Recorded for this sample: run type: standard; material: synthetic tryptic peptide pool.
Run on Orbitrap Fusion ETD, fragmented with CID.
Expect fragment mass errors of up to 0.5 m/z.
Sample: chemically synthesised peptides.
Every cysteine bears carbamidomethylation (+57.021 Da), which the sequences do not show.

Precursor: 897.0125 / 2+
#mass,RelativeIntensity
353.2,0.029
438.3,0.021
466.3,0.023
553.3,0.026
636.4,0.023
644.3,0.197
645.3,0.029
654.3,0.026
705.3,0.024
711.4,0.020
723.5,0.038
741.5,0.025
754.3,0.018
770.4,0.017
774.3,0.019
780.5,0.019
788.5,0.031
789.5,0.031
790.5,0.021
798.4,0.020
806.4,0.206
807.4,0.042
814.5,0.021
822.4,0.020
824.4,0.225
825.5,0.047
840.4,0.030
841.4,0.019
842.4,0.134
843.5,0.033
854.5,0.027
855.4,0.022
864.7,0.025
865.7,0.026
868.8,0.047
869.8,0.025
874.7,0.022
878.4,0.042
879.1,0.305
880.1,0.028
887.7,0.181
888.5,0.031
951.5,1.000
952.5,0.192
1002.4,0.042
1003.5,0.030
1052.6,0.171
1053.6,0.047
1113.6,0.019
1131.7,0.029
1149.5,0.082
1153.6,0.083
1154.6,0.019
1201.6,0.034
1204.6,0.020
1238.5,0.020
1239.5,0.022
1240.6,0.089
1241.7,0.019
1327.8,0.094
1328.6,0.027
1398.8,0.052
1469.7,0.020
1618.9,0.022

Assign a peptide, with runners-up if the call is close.
LPLAASSTTPPLPSSVVR (prob. 99%)

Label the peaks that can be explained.
951.5: y9
824.4: b9-H2O
644.3: y6
952.5: y9+i
887.7: precursor-H2O^2
1052.6: y10
842.4: b9
1327.8: y13
1240.6: y12
1153.6: y11
1149.5: b12
1398.8: y14
1053.6: y10+i
825.5: b9-H2O+i
723.5: b8-H2O
843.5: b9+i
840.4: y17^2
645.3: y6+i
1131.7: b12-H2O
854.5: y8
1328.6: y13+i
553.3: b6
741.5: b8
466.3: b5
1618.9: b17
438.3: a5
814.5: a9
1154.6: y11+i
1241.7: y12+i

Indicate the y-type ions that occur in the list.
y6, y8, y9, y10, y11, y12, y13, y14 and y17.